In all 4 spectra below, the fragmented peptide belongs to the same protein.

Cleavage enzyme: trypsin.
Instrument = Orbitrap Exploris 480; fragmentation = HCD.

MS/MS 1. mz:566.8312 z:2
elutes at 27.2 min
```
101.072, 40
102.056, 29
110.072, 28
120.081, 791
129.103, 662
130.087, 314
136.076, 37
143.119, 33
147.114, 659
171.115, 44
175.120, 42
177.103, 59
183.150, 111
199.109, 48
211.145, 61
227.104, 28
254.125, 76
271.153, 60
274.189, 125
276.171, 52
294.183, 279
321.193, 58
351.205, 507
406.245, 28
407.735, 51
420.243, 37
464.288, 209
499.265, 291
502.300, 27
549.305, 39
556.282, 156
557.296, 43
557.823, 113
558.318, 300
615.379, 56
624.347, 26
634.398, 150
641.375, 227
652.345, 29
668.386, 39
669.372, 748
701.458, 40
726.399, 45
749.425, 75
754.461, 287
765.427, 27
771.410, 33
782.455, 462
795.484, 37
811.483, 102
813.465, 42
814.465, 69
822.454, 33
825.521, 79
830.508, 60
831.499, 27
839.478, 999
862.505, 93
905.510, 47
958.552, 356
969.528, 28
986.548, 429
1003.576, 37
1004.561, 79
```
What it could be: {"NRLDGIIGFK": "99%"}
Peaks accounted for: 147.114: y1, 294.183: y2, 351.205: y3, 464.288: y4, 634.398: y6, 749.425: y7, 862.505: y8, 271.153: b2, 499.265: b4, 556.282: b5, 669.372: b6, 782.455: b7, 839.478: b8, 420.243: b8²⁺, 986.548: b9, 129.103: y1-H2O, 130.087: y1-NH3, 276.171: y2-H2O, 254.125: b2-NH3, 652.345: b6-NH3, 765.427: b7-NH3, 822.454: b8-NH3, 969.528: b9-NH3, 641.375: a6, 754.461: a7, 811.483: a8, 958.552: a9, 557.823: prec-H2O²⁺, 558.318: prec-NH3²⁺, 143.119: int(GI-CO), 171.115: int(GI), 120.081: F immonium

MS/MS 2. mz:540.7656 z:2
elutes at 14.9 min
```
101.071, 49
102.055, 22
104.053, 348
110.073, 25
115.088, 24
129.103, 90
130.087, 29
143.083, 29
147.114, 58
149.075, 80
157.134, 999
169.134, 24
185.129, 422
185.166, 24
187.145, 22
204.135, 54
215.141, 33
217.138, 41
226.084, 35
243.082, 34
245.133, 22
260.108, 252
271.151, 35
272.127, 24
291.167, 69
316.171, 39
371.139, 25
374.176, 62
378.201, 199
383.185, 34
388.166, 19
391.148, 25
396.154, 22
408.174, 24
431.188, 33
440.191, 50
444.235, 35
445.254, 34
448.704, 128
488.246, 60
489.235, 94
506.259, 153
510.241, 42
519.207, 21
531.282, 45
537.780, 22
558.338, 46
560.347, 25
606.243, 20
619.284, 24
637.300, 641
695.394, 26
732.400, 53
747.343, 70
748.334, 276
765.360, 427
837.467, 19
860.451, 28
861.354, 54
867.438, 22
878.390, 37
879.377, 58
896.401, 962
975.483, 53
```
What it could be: {"AIMQMQSSGK": "99%"}
Peaks accounted for: 147.114: y1, 204.135: y2, 291.167: y3, 378.201: y4, 506.259: y5, 637.300: y6, 765.360: y7, 383.185: y7²⁺, 896.401: y8, 448.704: y8²⁺, 185.129: b2, 316.171: b3, 444.235: b4, 129.103: y1-H2O, 130.087: y1-NH3, 488.246: y5-H2O, 489.235: y5-NH3, 619.284: y6-H2O, 747.343: y7-H2O, 748.334: y7-NH3, 374.176: y7-H2O²⁺, 878.390: y8-H2O, 879.377: y8-NH3, 440.191: y8-NH3²⁺, 157.134: a2, 217.138: int(IM-CO), 245.133: int(IM), 260.108: int(MQ), 388.166: int(QMQ), 391.148: int(MQM), 519.207: int(MQMQ), 101.071: Q immonium, 104.053: M immonium

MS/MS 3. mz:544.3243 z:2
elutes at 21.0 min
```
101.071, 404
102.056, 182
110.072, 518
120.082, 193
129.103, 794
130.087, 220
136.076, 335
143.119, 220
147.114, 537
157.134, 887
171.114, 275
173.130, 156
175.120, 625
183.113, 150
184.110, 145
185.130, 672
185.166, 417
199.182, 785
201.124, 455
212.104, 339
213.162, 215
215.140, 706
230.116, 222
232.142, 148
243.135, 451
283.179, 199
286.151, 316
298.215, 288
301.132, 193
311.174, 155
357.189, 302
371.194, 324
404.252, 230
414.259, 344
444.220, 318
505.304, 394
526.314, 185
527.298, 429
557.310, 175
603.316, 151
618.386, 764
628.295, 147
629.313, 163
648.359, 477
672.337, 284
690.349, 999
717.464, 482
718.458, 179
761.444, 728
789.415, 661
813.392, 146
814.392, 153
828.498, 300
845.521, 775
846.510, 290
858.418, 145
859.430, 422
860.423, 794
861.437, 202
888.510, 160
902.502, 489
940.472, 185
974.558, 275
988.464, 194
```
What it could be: {"LEQVLTSAVK": "99%"}
Peaks accounted for: 147.114: y1, 404.252: y4, 505.304: y5, 618.386: y6, 717.464: y7, 845.521: y8, 974.558: y9, 243.135: b2, 371.194: b3, 129.103: y1-H2O, 130.087: y1-NH3, 828.498: y8-NH3, 414.259: y8-H2O²⁺, 215.140: a2, 101.071: Q immonium, 102.056: E immonium

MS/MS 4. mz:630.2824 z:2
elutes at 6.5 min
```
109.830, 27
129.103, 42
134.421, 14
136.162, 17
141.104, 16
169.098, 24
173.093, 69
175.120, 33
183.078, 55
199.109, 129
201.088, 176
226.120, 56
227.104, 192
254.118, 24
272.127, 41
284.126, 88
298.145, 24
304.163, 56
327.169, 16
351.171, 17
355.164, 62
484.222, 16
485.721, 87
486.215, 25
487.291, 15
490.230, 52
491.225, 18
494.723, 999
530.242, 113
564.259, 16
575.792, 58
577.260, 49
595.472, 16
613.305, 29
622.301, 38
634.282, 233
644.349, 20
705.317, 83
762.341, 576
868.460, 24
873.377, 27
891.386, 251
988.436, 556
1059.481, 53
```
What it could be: {"EAAPEGAGSGEER": "99%"}
Peaks accounted for: 175.120: y1, 304.163: y2, 490.230: y4, 577.260: y5, 634.282: y6, 705.317: y7, 762.341: y8, 891.386: y9, 988.436: y10, 494.723: y10²⁺, 1059.481: y11, 530.242: y11²⁺, 201.088: b2, 272.127: b3, 873.377: y9-H2O, 485.721: y10-H2O²⁺, 486.215: y10-NH3²⁺, 183.078: b2-H2O, 254.118: b3-H2O, 351.171: b4-H2O, 173.093: a2, 141.104: int(AP-CO), 169.098: int(AP), 199.109: int(PE-CO), 227.104: int(PE), 284.126: int(PEG), 355.164: int(APEG)

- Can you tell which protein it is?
  ATP-dependent Clp protease ATP-binding subunit ClpA (clpA, A0A4P6HKV8, Solidesulfovibrio carbinolicus).

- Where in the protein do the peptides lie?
  LEQVLTSAVK (6-15), AIMQMQSSGK (90-99), EAAPEGAGSGEER (144-156), NRLDGIIGFK (640-649).

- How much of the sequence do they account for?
  covered=43; length=762 residues; coverage=6%